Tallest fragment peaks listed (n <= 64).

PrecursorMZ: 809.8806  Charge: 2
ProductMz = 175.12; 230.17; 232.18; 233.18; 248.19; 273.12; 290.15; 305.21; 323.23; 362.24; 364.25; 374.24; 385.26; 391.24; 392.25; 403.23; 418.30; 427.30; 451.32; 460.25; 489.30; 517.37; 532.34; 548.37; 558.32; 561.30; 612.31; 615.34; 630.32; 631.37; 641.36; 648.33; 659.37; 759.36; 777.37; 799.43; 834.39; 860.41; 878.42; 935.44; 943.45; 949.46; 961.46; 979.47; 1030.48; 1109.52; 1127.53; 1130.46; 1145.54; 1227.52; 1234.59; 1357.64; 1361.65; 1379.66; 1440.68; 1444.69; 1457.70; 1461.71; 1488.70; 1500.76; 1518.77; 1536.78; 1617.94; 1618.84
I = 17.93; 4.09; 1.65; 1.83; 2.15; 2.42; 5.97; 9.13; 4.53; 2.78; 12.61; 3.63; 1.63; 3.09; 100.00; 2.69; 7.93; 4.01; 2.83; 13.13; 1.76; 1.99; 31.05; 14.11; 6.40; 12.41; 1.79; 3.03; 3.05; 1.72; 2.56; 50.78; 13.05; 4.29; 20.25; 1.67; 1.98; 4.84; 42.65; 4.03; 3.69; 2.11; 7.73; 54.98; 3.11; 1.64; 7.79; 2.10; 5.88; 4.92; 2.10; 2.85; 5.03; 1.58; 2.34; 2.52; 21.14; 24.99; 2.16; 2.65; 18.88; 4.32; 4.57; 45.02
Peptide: (+304.21)-SPC(+47.98)TTESTGLDR [90%]
Mods: a TMTpro tag on the N-terminus and trioxidation on C3; Chemical formula: C57[13C]7H108N16[15N]2O28S; Monoisotopic mass: 1617.7477 Da; Precursor error: -0.6 ppm; Explained intensity: 56%; Protein match: Reticulon-3 (Rtn3, Q6RJR6); Protein's organism: Rattus norvegicus; Neutral mass: 1617.747 Da
Annotated peaks: {"175.12": "y1", "273.12": "y2-NH3", "290.15": "y2", "305.21": "cleaved tag", "364.25": "a1", "392.25": "b1", "403.23": "y3", "460.25": "y4", "489.30": "b2", "561.30": "y5", "630.32": "y6-H2O", "648.33": "y6", "759.36": "y7-H2O", "777.37": "y7", "860.41": "y8-H2O", "878.42": "y8", "961.46": "y9-H2O", "979.47": "y9", "1130.46": "y10", "1227.52": "y11"}

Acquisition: The sample was prepared from Rattus norvegicus. Experimental condition: material: hippocampus; time: aged (70 weeks old at start); tmt mix: ethanol gavage and water gavage rats; fraction: 5. The protein sample was treated with trypsin for digestion. For these measurements the instrument was Q Exactive HF.